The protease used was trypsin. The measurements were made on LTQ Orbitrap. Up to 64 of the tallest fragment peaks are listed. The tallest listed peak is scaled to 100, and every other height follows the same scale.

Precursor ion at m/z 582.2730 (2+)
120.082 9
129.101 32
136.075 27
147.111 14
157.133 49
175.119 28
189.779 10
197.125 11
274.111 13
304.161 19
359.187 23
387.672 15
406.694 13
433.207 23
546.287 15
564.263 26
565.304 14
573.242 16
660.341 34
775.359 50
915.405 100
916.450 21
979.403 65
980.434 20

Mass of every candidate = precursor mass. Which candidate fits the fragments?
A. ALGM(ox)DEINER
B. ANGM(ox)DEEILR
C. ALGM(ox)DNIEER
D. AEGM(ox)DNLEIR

C fits best. Matching b and y ions: 5 for A, 1 for B, 7 for C and 1 for D.

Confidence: firm
Interpreted peaks: 157.133 [a2]; 175.119 [y1]; 304.161 [y2]; 433.207 [y3]; 546.287 [y4]; 660.341 [y5]; 775.359 [y6]; 979.403 [y8]